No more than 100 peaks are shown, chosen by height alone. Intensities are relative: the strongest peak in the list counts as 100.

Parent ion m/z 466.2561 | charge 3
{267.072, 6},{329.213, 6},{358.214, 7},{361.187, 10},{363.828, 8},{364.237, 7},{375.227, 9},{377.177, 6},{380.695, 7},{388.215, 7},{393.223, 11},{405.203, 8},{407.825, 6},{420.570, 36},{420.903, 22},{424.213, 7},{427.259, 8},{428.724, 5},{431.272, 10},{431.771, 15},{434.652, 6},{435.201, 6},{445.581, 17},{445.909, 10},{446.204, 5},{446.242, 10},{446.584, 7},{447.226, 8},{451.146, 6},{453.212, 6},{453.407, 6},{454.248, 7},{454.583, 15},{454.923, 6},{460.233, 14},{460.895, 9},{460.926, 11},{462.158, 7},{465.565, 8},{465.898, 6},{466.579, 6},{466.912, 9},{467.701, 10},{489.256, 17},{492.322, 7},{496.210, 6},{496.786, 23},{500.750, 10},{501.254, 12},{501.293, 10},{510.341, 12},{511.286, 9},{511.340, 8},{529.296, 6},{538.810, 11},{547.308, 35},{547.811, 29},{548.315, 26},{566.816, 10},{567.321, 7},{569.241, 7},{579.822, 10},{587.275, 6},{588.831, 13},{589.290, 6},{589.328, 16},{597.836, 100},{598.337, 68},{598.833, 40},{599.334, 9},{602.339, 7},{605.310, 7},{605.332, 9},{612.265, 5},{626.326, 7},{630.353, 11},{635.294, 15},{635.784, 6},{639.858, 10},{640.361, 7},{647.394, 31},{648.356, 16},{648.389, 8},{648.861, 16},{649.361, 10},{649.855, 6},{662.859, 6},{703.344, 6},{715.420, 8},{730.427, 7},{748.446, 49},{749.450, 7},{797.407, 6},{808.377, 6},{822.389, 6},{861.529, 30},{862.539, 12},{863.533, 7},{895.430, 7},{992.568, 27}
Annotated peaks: 364.237 is internal-HLL; 405.203 is b4; 431.272 is y7^2+; 447.226 is internal-TTML; 489.256 is internal-LTHH; 496.786 is y8^2+; 501.293 is internal-HHLL; 510.341 is y4; 511.340 is y4 isotope; 538.810 is y9-NH3^2+; 547.308 is y9^2+; 547.811 is y9^2+ isotope; 548.315 is y9^2+ 2nd isotope; 588.831 is y10-H2O^2+; 589.328 is y10-NH3^2+; 597.836 is y10^2+; 598.337 is y10^2+ isotope; 639.858 is y11-NH3^2+; 640.361 is y11-NH3^2+ isotope; 647.394 is y5; 648.356 is y11^2+; 648.861 is y11^2+ isotope; 649.361 is y11^2+ 2nd isotope; 730.427 is y6-H2O; 748.446 is y6; 749.450 is y6 isotope; 861.529 is y7; 862.539 is y7 isotope; 992.568 is y8
Peptide: TTTTMLTHHLLK (confident, 99%)
Molecular formula: C61H105N17O18S
Monoisotopic mass: 1395.7544 Da
Precursor error: -5.7 ppm
Intensity explained: 49%
Bond coverage: 8 of 11
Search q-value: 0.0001
Protein match: UDP-N-acetylmuramoylalanine--D-glutamate ligase (murD, A0A444W1F9)
Location: 113-124
Observed mass: 1395.746 Da

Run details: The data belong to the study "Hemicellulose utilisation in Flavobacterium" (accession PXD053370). In terms of species, the sample is from Flavobacterium sp. F52. Conditions of this sample: material: whole cells; medium: minimal A medium with glucose. Peptides were produced with trypsin as the protease. Instrument for these spectra: Orbitrap Fusion.